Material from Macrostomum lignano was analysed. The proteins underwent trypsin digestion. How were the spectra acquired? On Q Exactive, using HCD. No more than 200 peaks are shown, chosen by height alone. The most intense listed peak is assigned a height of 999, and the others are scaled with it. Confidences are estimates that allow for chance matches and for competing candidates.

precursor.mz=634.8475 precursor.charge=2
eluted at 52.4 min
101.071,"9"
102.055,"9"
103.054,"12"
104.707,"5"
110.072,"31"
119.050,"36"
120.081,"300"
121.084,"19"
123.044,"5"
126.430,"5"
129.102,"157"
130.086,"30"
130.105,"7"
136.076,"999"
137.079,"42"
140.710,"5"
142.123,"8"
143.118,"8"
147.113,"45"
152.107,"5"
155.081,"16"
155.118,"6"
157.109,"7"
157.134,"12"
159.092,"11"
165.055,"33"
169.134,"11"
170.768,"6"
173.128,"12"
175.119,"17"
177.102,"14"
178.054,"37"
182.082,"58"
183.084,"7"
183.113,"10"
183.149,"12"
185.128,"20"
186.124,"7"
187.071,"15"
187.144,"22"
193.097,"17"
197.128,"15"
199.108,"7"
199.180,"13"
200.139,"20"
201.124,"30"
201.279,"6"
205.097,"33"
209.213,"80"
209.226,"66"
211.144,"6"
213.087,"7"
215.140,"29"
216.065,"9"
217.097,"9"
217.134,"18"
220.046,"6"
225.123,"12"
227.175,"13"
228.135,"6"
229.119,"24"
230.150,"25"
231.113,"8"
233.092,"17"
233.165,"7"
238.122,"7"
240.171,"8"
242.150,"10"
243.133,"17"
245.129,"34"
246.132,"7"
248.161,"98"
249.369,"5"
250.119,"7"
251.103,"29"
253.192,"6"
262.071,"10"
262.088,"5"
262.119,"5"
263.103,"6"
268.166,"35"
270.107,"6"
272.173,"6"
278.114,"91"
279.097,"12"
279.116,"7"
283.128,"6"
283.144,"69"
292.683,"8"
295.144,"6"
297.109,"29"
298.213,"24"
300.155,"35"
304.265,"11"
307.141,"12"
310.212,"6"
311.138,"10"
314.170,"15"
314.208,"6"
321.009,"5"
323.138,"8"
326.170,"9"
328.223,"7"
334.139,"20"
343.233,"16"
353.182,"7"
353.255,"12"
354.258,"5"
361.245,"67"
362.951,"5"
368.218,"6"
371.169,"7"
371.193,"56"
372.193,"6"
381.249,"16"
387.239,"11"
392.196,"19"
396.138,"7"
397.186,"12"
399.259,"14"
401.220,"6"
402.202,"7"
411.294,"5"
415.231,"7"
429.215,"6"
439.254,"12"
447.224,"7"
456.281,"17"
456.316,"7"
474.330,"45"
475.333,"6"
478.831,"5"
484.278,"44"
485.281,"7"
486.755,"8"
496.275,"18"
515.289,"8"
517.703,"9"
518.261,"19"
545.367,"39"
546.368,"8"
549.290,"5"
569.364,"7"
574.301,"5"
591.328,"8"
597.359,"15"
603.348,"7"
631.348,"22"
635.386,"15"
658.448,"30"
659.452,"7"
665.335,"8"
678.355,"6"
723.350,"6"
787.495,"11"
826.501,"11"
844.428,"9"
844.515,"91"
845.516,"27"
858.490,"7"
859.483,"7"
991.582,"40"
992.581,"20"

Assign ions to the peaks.
136.076 (immonium Y), 120.081 (immonium F), 129.102 (y1-H2O), 248.161 (y2), 278.114 (b3), 844.515 (y8), 283.144 (internal YF-CO), 361.245 (y3), 371.193 (internal GELA), 474.330 (y4), 147.113 (y1), 137.079 (immonium Y+i), 991.582 (y9), 545.367 (y5), 300.155 (internal GEL), 205.097 (internal FG), 130.086 (y1-NH3), 658.448 (y6), 215.140 (internal LT), 845.516 (y8+i), 230.150 (y2-H2O), 298.213 (internal LAL), 187.144 (internal LT-CO), 334.139 (internal FGE), 185.128 (internal LA), 992.581 (y9+i), 121.084 (immonium F+i), 243.133 (internal EL), 343.233 (y3-H2O), 314.170 (internal ELA), 187.071 (internal GE), 197.128 (internal LT-H2O), 177.102 (internal FG-CO), 399.259 (internal ALLT), 199.180 (internal LL-CO), 227.175 (internal LL), 157.134 (internal LA-CO), 225.123 (internal EL-H2O), 826.501 (y8-H2O), 787.495 (y7), 311.138 (internal YF), 102.055 (immonium E), 546.368 (y5+i), 456.316 (y4-H2O), 447.224 (internal FGEL), 130.105 (y1-H2O+i), 250.119 (a3), 659.452 (y6+i), 279.116 (b3+i), 328.223 (internal LLT), 475.333 (y4+i), 310.212 (internal LLT-H2O), 372.193 (internal GELA+i), 411.294 (internal LALL)

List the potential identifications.
  GGYFGELALLTK (0.99)

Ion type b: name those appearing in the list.
b3.

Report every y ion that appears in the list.
y1, y2, y3, y4, y5, y6, y7, y8 and y9.

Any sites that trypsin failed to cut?
No, none.

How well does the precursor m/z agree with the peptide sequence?
The m/z should be 634.8479 in theory, so the error is -0.6 ppm.